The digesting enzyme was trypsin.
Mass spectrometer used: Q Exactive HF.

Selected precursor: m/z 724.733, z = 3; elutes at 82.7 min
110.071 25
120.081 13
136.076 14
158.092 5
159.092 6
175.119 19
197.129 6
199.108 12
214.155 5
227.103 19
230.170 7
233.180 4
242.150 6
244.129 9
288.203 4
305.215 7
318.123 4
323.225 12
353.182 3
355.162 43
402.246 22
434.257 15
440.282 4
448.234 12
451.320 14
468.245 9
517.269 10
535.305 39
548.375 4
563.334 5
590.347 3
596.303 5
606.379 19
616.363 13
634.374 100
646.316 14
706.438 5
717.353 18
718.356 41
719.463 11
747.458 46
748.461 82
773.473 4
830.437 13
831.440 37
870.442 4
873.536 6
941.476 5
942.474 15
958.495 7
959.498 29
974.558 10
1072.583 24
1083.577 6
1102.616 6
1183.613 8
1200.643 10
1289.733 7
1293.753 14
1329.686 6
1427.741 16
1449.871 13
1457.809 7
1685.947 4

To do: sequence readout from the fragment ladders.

The precursor's neutral mass is 2171.177 Da, given m/z 724.733 and charge 3+.

The y ladder begins at 19.018 (water plus a proton) and is read from the C-terminus:
y1 175.119: +156.101 = R
y2 288.203: +113.084 = L/I
y3 402.246: +114.043 = N
y4 517.269: +115.023 = D
y5 646.316: +129.047 = E
y6 717.353: +71.037 = A
y7 830.437: +113.084 = L/I
y8 958.495: +128.058 = Q
Taking the last y ion from MH+ leaves 1213.69 = residues left unassigned

The b ions, taken from the N-terminus, build up from a proton (1.007):
b1 434.257: +433.250 = E with the terminal +304.21
b2 535.305: +101.048 = T
b3 634.374: +99.069 = V
b4 747.458: +113.084 = L/I

b 747.458 plus y 958.495 differs from the neutral mass plus two protons by 467.24 = residues left unassigned

Together the steps give [+304.2071]-ETVL{467.24}QLAEDNLR, with each open stretch written as its mass. L stands for leucine or isoleucine, which have the same mass.

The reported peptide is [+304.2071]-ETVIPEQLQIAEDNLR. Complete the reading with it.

PEQL accounts for the 467.24 gap (calc. 467.238).
The whole peptide comes to 2171.176 Da, against 2171.177 measured.

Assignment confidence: almost certain
Interpreted peaks: [(158.092, "y1-NH3"), (175.119, "y1"), (288.203, "y2"), (305.215, "tag ion"), (355.162, "internal-PEQ"), (402.246, "y3"), (434.257, "b1"), (468.245, "internal-IPEQ"), (517.269, "y4"), (535.305, "b2"), (596.303, "internal-PEQLQ"), (606.379, "a3"), (616.363, "b3-H2O"), (634.374, "b3"), (646.316, "y5"), (717.353, "y6"), (719.463, "a4"), (747.458, "b4"), (830.437, "y7"), (941.476, "y8-NH3"), (958.495, "y8")]